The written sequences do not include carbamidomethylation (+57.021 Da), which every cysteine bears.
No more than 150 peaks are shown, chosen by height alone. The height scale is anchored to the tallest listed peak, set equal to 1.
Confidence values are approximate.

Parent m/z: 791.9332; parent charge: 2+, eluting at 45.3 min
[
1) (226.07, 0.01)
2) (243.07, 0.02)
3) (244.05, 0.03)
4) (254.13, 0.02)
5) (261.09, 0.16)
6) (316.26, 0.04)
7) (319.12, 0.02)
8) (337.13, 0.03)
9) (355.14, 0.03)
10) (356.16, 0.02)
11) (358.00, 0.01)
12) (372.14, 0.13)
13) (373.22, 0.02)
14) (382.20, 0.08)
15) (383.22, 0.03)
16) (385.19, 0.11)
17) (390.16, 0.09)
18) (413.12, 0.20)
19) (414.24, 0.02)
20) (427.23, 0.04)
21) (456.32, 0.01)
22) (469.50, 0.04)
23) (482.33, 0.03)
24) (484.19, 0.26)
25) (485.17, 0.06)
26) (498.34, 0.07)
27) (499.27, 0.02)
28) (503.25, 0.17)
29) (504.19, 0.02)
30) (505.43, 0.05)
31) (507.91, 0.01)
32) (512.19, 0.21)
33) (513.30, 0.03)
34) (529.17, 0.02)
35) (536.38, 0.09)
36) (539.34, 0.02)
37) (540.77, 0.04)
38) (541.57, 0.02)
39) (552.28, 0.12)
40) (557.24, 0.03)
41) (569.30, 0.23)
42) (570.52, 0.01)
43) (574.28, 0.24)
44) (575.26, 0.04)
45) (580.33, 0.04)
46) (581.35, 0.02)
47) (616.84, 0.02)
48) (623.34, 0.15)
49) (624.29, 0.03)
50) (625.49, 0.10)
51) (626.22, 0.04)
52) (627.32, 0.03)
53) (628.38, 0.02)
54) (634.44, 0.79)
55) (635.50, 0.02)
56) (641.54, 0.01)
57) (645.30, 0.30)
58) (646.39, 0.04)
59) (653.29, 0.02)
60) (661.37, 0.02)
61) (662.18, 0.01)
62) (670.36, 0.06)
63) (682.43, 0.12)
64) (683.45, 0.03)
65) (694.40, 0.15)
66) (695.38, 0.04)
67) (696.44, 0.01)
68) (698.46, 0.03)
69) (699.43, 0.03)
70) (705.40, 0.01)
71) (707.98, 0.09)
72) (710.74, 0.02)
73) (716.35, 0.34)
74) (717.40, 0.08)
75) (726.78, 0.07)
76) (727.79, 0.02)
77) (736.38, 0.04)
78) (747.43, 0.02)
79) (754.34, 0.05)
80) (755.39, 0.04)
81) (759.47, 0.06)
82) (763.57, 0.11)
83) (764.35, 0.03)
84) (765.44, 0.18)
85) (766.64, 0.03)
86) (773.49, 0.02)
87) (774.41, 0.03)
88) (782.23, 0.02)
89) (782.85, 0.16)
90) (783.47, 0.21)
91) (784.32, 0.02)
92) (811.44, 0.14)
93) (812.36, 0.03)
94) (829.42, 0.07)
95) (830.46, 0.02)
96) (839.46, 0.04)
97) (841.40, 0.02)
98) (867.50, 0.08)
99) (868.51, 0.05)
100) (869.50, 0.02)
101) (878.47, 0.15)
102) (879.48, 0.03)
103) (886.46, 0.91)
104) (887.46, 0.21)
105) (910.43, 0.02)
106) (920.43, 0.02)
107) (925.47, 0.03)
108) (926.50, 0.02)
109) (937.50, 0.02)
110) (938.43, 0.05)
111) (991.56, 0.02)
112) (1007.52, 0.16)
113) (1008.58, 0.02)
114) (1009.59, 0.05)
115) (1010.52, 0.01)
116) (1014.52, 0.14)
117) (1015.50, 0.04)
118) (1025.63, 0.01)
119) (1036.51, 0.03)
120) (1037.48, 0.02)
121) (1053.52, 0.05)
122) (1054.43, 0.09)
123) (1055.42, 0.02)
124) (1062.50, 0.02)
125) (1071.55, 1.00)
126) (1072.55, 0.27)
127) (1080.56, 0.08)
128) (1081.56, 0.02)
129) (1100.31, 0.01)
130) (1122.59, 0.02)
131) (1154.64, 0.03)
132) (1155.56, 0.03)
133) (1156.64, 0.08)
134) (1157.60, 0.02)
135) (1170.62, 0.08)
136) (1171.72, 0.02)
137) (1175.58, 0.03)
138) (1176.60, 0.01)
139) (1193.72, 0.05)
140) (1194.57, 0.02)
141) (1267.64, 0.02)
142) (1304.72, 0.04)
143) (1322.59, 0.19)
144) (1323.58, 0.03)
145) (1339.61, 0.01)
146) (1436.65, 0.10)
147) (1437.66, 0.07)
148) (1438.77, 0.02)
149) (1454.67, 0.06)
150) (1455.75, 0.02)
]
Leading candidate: (-17.03)-QGFPVGKGLAAALENK (99%)
Modified residues: cyclisation to pyroglutamate on the N-terminus | Calculated mass: 1581.8515 Da | Error: +0.2 ppm | Explained intensity: 69% | Backbone bonds with an ion: 14 of 15 | Observed mass: 1581.852 Da
Assignments: y2+ +NK 261.09, y3+ +E 390.16, y4+ +L 503.25, y5+ +A 574.28, y6+ +A 645.30, y7+ +A 716.35, y8+ +L 829.42, y9+ +G 886.46, y10+ +K 1014.52, y11+ +G 1071.55, y11++ 536.38, y12+ +V 1170.62, y13+ +P 1267.64, y13++ 634.44, y14++ +F 707.98, b4+ 413.12, b5+ +V 512.19, b6+ +G 569.30, b8+ +KG 754.34, b9+ +L 867.50, b10+ +A 938.43, b11+ +A 1009.59, b12+ +A 1080.56, b13+ +L 1193.72, b14+ +E 1322.59, b15+ +N 1436.65, y2-H2O+ 243.07, y2-NH3+ 244.05, y3-H2O+ 372.14, y5-NH3+ 557.24, y8-H2O+ 811.44, y11-H2O+ 1053.52, y13-H2O++ 625.49, b6-NH3+ 552.28, b11-H2O+ 991.56, b12-H2O+ 1062.50, b13-H2O+ 1175.58, b14-H2O+ 1304.72, a4+ 385.19, a5+ 484.19, a9+ 839.46, parent-H2O++ 782.85, y3-H2O+ isotope 373.22, b4+ isotope 414.24, y4+ isotope 504.19, b5+ isotope 513.30, y5+ isotope 575.26, y6+ isotope 646.39, y7+ isotope 717.40, y8+ isotope 830.46, y9+ isotope 887.46, b11+ isotope 1010.52, y10+ isotope 1015.50, y11+ isotope 1072.55, b12+ isotope 1081.56, y12+ isotope 1171.72, b13+ isotope 1194.57, b14+ isotope 1323.58, b15+ isotope 1437.66

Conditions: Sample conditions: run type: standard; material: synthetic tryptic peptide pool. Note that the data were acquired on Orbitrap Fusion ETD with CID fragmentation. The fragment scans are low resolution (about ±0.5 m/z). These are synthetic peptides, not a digest.